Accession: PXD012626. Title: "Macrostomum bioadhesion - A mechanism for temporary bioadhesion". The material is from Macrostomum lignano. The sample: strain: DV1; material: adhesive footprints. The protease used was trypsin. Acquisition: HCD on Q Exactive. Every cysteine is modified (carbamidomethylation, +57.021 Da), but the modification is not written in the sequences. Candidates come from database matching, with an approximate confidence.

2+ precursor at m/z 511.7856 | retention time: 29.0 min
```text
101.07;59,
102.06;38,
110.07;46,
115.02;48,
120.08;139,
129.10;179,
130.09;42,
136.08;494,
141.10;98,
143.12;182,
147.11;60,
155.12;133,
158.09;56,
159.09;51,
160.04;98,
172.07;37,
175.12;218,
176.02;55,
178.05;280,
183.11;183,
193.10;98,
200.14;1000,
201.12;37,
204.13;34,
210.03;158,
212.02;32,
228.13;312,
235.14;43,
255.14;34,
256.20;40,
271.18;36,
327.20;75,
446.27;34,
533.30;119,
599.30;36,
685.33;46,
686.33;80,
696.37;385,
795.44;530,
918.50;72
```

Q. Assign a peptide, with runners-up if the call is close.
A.
- NIVYSTGLR (secure, 99%)

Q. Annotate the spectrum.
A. immonium Y at 136.08, y1-NH3 at 158.09, y1 at 175.12, a2 at 200.14, b2 at 228.13, y2-NH3 at 271.18, b3 at 327.20, y4 at 446.27, y5 at 533.30, y6 at 696.37, y7 at 795.44

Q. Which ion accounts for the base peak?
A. That's a2 at m/z 200.14, in other words the first 2 residues (NI), charge 1+, minus CO.

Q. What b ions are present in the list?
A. b2 and b3.

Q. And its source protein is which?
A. WSC domain-containing protein (BOX15_Mlig020147g1, A0A267EIJ4), residues 891 to 899; number of other genes with the same peptide: 7.

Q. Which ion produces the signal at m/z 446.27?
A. The peak at m/z 446.27 is assigned to y4, which represents the last 4 residues (TGLR), charge 1+.